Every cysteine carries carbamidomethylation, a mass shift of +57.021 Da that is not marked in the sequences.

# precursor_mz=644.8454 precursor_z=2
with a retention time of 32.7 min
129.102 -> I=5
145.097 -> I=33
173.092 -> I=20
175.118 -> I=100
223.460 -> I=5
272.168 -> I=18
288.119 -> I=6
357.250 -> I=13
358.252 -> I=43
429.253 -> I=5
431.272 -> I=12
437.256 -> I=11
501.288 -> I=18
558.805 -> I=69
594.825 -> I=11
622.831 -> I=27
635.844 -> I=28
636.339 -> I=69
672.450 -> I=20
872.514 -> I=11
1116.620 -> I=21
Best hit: TADEAEKLKQR - 99%
PTMs: none | Elemental formula: C53H93N17O20 | Theoretical neutral mass: 1287.6783 Da | Precursor error: -1.6 ppm | Share of listed intensity explained: 69% | Bonds covered: 5 of 10 | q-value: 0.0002 | Protein: Peptidyl-prolyl cis-trans isomerase C (ppiC-I, Q88IC9) | Organism: Pseudomonas putida | Neutral mass: 1287.676 Da | Residues whose order the peaks leave open: T1-A2, E4-E6, K7-L8, K9-Q10
Marked peaks:
- a2, 145.097
- b2, 173.092
- y1, 175.118
- b3, 288.119
- y3, 431.272
- y8^2+, 501.288
- y9^2+, 558.805
- prec-H2O^2+, 635.844
- prec-NH3^2+, 636.339
- y5, 672.450

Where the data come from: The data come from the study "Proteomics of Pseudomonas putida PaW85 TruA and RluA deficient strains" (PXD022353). The biological source of the sample is Pseudomonas putida KT2440. Recorded for this sample: strain: PaW85 (KT2440 isogenic); material: whole cells; genotype: truA deletion; medium: M9 glucose + casamino acids; time: mid-log phase. Cleaved with trypsin. MS/MS acquired on LTQ Orbitrap XL.